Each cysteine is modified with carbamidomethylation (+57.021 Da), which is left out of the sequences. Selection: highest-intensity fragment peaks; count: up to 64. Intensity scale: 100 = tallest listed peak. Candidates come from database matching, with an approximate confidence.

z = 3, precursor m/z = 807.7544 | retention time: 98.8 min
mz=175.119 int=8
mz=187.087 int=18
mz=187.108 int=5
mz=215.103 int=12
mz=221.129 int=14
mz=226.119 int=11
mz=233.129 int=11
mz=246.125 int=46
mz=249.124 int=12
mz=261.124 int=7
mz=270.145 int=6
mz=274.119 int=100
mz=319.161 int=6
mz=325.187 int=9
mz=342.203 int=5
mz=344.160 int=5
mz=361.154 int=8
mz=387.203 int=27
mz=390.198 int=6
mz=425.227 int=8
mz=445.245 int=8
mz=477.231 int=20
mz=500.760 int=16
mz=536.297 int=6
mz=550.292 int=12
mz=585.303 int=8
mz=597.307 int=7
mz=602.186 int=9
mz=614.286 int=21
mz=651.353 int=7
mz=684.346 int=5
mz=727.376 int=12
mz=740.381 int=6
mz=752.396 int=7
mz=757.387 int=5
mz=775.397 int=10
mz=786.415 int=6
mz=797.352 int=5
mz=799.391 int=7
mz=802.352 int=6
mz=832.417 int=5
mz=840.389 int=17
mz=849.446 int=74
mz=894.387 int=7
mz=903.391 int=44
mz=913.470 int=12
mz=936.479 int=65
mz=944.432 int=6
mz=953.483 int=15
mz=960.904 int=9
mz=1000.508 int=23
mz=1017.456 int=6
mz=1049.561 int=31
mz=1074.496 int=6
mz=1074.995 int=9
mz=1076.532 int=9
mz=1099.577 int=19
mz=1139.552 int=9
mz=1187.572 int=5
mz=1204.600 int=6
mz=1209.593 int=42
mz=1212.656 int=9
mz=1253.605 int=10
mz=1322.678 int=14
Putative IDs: {"VDATKPYPQVICLSPTYELAR": "99%"}
Elemental formula: C109H173N27O33S | Precursor error: +0.2 ppm | Intensity explained: 41% | Protein's organism: Nematostella vectensis | Order taken from the database: V1-D2, A3-Y7, P8-Q9, Y17-A20
Fragment assignments: 175.12 -> y1 | 187.11 -> a2 | 215.10 -> b2 | 325.19 -> internal PQV | 361.15 -> internal CLS | 425.23 -> y7^2+ | 500.76 -> b9^2+ | 550.29 -> b10^2+ | 585.30 -> internal PYPQV | 651.35 -> y5 | 752.40 -> y6 | 757.39 -> b7-H2O | 775.40 -> b7 | 832.42 -> y7-NH3 | 849.45 -> y7 | 936.48 -> y8 | 1000.51 -> b9 | 1049.56 -> y9 | 1099.58 -> b10 | 1209.59 -> y10 | 1212.66 -> b11 | 1322.68 -> y11
Apparently also in the isolation window: SWLLDPDCNDQYSVIHSAGDK, 3+, precursor 807.36. Ions: 274.12 -> b2 | 319.16 -> y3 | 387.20 -> b3 | 390.20 -> y4 | 477.23 -> y5 | 614.29 -> y6 | 727.38 -> y7 | 913.47 -> y9 | 1076.53 -> y10 | 1204.60 -> y11

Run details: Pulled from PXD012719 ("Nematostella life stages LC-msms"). Species of origin: Nematostella vectensis. Peptides were produced with trypsin as the protease. The peptide ions were fragmented by HCD; the mass spectrometer was Q Exactive.